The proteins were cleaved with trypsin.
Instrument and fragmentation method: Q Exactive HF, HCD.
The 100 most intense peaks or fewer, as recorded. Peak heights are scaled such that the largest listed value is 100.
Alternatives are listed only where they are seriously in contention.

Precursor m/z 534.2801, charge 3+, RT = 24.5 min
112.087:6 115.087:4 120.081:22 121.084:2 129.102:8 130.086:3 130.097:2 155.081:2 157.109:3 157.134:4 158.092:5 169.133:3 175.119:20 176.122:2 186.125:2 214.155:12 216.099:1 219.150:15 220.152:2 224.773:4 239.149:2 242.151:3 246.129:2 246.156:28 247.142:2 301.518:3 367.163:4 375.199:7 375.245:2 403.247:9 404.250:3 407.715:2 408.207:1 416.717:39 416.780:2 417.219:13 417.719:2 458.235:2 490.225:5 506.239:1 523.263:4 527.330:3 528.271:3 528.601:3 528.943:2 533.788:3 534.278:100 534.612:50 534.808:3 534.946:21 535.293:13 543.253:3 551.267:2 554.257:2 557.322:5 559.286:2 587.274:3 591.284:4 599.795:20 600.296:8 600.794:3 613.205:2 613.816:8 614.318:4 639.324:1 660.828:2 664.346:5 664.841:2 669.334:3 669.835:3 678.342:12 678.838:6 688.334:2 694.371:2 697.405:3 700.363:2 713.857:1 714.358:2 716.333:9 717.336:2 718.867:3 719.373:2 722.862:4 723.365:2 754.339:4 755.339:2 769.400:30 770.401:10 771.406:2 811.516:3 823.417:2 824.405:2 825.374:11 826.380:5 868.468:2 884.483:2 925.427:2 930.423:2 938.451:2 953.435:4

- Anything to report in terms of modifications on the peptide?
  Nope.

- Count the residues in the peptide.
  The peptide is 14 residues long.

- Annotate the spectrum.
  Imm-R-NH3 = 112.09 | Imm-F = 120.08 | Imm-F M+1 = 121.08 | int PG = 155.08 | y1-H2O = 157.11 | y1-NH3 = 158.09 | y1 = 175.12 | y1 M+1 = 176.12 | a2 = 219.15 | a2 M+1 = 220.15 | y2 = 246.16 | b2 = 247.14 | int PGPD = 367.16 | y3 = 375.20 | b3 = 403.25 | b3 M+1 = 404.25 | y7-H2O²⁺ = 407.72 | y7-NH3²⁺ = 408.21 | y7²⁺ = 416.72 | y7²⁺ M+1 = 417.22 | y7²⁺ M+2 = 417.72 | int DVSR = 458.24 | y4 = 490.23 | precursor-H2O³⁺ = 528.27 | precursor-NH3³⁺ = 528.60 | precursor³⁺ = 534.28 | precursor³⁺ M+1 = 534.61 | precursor³⁺ M+2 = 534.95 | y10²⁺ = 551.27 | b5 = 557.32 | y11-NH3²⁺ = 591.28 | y11²⁺ = 599.80 | y11²⁺ M+1 = 600.30 | y11²⁺ M+2 = 600.79 | b11²⁺ = 613.82 | b11²⁺ M+1 = 614.32 | b12-H2O²⁺ = 669.33 | b12-H2O²⁺ M+1 = 669.84 | b12²⁺ = 678.34 | b12²⁺ M+1 = 678.84 | b13²⁺ = 713.86 | b13²⁺ M+1 = 714.36 | y6-NH3 = 716.33 | y6-NH3 M+1 = 717.34 | y13-NH3²⁺ = 718.87 | y13-NH3²⁺ M+1 = 719.37 | b7 = 769.40 | b7 M+1 = 770.40 | b7 M+2 = 771.41 | b8 = 868.47 | y8-NH3 = 930.42

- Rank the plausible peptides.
  FVRPGPDVSRDEAR (prob. 99%)

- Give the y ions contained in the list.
  y1, y2, y3, y4, y7, y10 and y11.